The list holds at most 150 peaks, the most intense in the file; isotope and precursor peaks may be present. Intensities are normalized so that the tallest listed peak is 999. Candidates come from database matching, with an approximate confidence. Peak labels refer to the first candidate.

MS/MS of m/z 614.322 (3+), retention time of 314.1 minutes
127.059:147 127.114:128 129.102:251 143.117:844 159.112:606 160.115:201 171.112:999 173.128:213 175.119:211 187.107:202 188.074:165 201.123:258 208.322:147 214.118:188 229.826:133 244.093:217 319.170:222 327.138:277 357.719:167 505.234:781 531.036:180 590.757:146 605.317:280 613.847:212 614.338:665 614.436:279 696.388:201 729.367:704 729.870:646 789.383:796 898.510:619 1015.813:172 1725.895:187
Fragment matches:
y1 +R 175.119
y3 +GS 319.170
y5 +GE 505.234
y8 +GQV 789.383
y14²⁺ 729.367
b2 +AV 171.112
a2 143.117
internal VN 214.118
internal GEG 244.093
y14²⁺ 13C 729.870
Candidate: AVVNPDNKTIGQVGEGSR (90%)
PTMs: none; Bond coverage: 6 of 17; Source protein: Aldehyde dehydrogenase domain-containing protein (TRIADDRAFT_23891, B3RW19); Order taken from the database: A1-V2, V3-N4, P5-I10, G11-V13, G14-E15, G16-S17

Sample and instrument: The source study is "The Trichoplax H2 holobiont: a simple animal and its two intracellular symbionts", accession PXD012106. The sample under study is from Trichoplax sp. H2. The sample: material: whole animals. Proteins were proteolysed with trypsin. MS instrument: Q Exactive | fragmentation: HCD.